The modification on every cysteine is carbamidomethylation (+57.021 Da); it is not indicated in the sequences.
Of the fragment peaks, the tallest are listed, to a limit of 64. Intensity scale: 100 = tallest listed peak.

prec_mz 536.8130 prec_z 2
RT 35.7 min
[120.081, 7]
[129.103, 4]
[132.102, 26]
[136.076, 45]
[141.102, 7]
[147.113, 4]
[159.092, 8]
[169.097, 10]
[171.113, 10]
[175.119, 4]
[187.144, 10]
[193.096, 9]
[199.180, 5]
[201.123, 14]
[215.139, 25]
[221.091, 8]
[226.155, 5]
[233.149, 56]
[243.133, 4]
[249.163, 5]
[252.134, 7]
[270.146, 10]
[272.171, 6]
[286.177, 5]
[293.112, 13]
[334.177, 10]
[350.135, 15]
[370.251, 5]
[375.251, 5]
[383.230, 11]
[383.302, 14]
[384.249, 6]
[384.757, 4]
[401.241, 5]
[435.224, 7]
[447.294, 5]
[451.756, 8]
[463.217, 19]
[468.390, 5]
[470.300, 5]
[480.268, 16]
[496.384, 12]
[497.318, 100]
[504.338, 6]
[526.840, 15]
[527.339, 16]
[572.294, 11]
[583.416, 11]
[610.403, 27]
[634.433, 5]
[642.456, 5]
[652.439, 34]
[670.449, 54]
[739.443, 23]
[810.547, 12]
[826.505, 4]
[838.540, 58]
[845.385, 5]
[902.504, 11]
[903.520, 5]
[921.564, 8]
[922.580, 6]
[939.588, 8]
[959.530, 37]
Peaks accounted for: 175.119 y1 +R, 272.171 y2 +P, 497.318 y4 +PK, 249.163 y4 2+, 610.403 y5 +I, 739.443 y6 +E, 902.504 y7 +Y, 451.756 y7 2+, 959.530 y8 +G, 480.268 y8 2+, 171.113 b2 +IG, 334.177 b3 +Y, 463.217 b4 +E, 435.224 a4, 350.135 internal-GYE, 136.076 immonium Y
Candidate: IGYEIPKPR (0.99)
Formula: C50H81N13O13
Precursor error: +3.5 ppm
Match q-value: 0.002
Protein match: Phosphoenolpyruvate-dependent phosphotransferase system (ptsP, P37177)

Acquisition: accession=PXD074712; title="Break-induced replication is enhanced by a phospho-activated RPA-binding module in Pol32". Species listed for the study: Escherichia coli and Saccharomyces cerevisiae. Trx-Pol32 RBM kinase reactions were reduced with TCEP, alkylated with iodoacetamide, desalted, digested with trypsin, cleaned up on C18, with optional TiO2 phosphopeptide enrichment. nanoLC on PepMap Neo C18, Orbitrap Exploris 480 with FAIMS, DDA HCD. Conditions of this sample: material: recombinant Trx-Pol32 RBM (aa 248-264) fusion protein expressed in E. coli; treatment: in vitro kinase reaction with TAP-tagged Rim11. Enzymatic digestion was performed using trypsin. Fragmentation by HCD; spectra measured on Orbitrap Exploris 480.